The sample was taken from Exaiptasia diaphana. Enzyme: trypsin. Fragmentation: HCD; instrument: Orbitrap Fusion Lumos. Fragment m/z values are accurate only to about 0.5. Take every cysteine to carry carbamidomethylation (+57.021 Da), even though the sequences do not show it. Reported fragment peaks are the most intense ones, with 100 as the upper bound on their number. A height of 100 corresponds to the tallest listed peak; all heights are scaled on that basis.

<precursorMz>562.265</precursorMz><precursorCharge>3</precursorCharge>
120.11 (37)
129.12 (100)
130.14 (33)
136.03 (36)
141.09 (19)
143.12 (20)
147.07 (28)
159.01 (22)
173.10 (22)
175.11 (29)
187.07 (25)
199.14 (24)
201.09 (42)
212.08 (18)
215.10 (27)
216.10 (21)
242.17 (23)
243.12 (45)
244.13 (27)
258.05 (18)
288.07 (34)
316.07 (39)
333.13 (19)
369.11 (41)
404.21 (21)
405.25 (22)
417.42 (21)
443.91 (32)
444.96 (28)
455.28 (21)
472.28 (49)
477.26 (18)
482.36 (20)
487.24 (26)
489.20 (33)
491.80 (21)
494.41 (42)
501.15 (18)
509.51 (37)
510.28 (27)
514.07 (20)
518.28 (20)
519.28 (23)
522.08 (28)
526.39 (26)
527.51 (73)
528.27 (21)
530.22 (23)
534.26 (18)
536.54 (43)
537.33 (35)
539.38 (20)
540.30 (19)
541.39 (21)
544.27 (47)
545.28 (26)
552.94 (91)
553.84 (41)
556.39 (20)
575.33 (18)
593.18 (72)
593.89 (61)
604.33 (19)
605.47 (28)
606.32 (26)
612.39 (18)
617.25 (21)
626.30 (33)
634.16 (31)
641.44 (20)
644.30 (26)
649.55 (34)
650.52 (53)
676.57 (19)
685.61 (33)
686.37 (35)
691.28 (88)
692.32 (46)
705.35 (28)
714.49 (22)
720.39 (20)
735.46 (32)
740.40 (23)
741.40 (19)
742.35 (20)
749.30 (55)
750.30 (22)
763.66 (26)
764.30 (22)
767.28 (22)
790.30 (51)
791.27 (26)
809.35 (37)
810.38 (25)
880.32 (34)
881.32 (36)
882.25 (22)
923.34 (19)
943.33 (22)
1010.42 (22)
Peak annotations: 175.11 is y1, 333.13 is y3, 404.21 is y4, 634.16 is y6, 749.30 is y7, 443.91 is y8^2, 943.33 is y9, 472.28 is y9^2, 536.54 is y10^2, 593.18 is y11^2, 714.49 is y13^2, 187.07 is b2, 258.05 is b3, 742.35 is b7, 526.39 is b10^2, 617.25 is y6-NH3, 159.01 is a2, 705.35 is b14^2 or y13-H2O^2, 556.39 is prec-H2O^3, 750.30 is y7 13C
ID: EGAELLEGHDTEAGTR
Confidence: 99%
Other contenders: none close
Formula: C68H109N21O29 | Calculated mass: 1683.7700 Da | Intensity explained: 19% | Bonds covered: 11 of 15 | Protein: Uncharacterized protein (A0A913X9C8)